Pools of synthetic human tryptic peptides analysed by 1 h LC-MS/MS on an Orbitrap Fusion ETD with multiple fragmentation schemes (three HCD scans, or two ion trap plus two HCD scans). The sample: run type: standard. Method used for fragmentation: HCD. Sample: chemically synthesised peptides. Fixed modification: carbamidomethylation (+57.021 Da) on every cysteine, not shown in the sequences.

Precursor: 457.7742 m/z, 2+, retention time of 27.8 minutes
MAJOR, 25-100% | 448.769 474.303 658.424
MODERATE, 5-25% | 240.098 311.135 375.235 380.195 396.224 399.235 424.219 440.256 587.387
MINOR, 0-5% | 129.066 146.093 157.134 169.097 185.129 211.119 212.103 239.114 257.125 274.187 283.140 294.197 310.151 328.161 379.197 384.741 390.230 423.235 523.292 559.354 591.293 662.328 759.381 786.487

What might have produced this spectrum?
QQALVTRV, 0.99

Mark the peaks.
157.134,internal AL-CO
185.129,internal AL
239.114,b2-H2O+
240.098,b2-NH3+
257.125,b2+
274.187,y2+
294.197,y5++
310.151,b3-H2O+
311.135,b3-NH3+
328.161,b3+
375.235,y3+
384.741,y7-H2O++
390.230,b7-H2O++
399.235,b7++
423.235,b4-H2O+
424.219,b4-NH3+
448.769,prec-H2O++
474.303,y4+
523.292,b5-NH3+
587.387,y5+
658.424,y6+
786.487,y7+

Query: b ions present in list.
b2, b3 and b7.

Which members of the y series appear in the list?
y2, y3, y4, y5, y6 and y7.